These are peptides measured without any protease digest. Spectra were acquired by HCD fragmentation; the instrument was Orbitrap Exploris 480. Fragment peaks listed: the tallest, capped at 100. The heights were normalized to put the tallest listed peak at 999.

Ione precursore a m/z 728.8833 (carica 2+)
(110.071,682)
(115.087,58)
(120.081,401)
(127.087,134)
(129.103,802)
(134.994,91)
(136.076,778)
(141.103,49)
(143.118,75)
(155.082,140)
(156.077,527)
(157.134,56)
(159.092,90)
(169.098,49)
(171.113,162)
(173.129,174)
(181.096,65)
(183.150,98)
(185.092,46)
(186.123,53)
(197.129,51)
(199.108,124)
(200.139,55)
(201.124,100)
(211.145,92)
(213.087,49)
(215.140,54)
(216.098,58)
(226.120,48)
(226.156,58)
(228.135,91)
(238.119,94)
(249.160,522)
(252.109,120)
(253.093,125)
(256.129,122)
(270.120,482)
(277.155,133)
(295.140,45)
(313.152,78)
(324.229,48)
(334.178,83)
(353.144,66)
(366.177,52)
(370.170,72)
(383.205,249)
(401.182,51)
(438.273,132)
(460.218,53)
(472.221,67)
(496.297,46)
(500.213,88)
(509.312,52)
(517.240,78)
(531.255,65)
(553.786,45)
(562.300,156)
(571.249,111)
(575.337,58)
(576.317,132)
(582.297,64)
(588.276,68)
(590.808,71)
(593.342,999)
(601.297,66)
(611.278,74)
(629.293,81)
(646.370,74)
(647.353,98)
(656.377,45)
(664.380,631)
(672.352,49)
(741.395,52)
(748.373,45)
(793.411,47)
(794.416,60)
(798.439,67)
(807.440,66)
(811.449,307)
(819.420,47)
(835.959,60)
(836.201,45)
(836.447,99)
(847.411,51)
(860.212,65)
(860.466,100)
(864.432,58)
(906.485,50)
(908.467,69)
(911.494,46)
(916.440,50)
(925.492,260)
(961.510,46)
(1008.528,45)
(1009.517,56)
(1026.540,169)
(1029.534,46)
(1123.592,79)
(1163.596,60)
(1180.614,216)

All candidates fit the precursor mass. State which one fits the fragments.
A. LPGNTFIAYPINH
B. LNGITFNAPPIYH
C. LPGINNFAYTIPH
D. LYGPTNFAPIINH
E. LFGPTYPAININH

Choice D (LYGPTNFAPIINH). Matching b and y ions: 5 for A, 3 for B, 3 for C, 15 for D and 4 for E.

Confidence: secure
Fragment matches:
- imm(H), 110.071
- imm(F), 120.081
- int(GP-CO), 127.087
- imm(Y), 136.076
- int(AP-CO), 141.103
- int(GP), 155.082
- y1, 156.077
- int(AP), 169.098
- int(PT-CO), 171.113
- int(PT-H2O), 181.096
- int(PI-CO), 183.150
- int(PT), 199.108
- int(IN-CO), 200.139
- int(PI), 211.145
- int(TN), 216.098
- int(IN), 228.135
- int(GPT-H2O), 238.119
- a2, 249.160
- y2-H2O, 252.109
- y2-NH3, 253.093
- int(GPT), 256.129
- y2, 270.120
- b2, 277.155
- int(PTN-H2O), 295.140
- int(PTN), 313.152
- int(PII), 324.229
- b3, 334.178
- y3-NH3, 366.177
- int(GPTN), 370.170
- y3, 383.205
- int(PIIN), 438.273
- int(PTNF), 460.218
- int(PTNFA), 531.255
- y10-NH3 2+, 553.786
- y10 2+, 562.300
- y5-NH3, 576.317
- y11-NH3 2+, 582.297
- y11 2+, 590.808
- y5, 593.342
- b6-NH3, 629.293
- y6-NH3, 647.353
- y6, 664.380
- y7-NH3, 794.416
- y7, 811.449
- b8, 864.432
- y8-NH3, 908.467
- y8, 925.492
- y9-H2O, 1008.528
- y9-NH3, 1009.517
- y9, 1026.540
- y10, 1123.592
- y11-NH3, 1163.596
- y11, 1180.614